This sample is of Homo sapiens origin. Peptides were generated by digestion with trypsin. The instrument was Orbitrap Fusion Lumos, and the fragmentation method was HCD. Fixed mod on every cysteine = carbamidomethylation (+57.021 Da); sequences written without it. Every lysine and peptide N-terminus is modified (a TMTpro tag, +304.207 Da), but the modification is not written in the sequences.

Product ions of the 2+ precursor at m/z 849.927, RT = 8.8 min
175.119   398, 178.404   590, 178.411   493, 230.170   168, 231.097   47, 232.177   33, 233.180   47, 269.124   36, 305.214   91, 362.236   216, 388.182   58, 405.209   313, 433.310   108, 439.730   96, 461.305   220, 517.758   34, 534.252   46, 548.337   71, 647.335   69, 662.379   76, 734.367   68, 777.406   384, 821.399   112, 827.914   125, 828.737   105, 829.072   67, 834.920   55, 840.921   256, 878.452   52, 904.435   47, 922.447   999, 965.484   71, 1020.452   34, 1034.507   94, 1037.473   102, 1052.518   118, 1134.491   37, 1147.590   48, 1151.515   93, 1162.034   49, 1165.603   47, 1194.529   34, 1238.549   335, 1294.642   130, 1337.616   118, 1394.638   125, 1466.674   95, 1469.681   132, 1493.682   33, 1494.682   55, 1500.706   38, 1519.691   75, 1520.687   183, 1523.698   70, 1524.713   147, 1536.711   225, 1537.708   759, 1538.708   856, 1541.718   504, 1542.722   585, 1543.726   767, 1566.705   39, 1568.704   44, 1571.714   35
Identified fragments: 175.119 (y1 +R), 405.209 (y3 +TE), 534.252 (y4 +E), 647.335 (y5 +L), 734.367 (y6 +S), 821.399 (y7 +S), 922.447 (y8 +T), 1037.473 (y9 +D), 1151.515 (y10 +N), 1238.549 (y11 +S), 1337.616 (y12 +V), 362.236 (b1 +G), 461.305 (b2 +V), 548.337 (b3 +S), 662.379 (b4 +N), 777.406 (b5 +D), 878.452 (b6 +T), 965.484 (b7 +S), 1052.518 (b8 +S), 1165.603 (b9 +L), 1294.642 (b10 +E), 388.182 (y3-NH3), 904.435 (y8-H2O), 1020.452 (y9-NH3), 1134.491 (y10-NH3), 1034.507 (b8-H2O), 1147.590 (b9-H2O), 433.310 (a2), 840.921 (precursor-H2O^2), 231.097 (internal ET), 305.214 (cleaved tag)
Match: GVSNDTSSLETER
Chance of being right: 0.99
Calculated monoisotopic mass: 1697.8393 Da
Intensity explained: 42%
Cleavages seen: 11 of 12
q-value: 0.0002
Protein's organism: Homo sapiens
Neutral mass: 1697.839 Da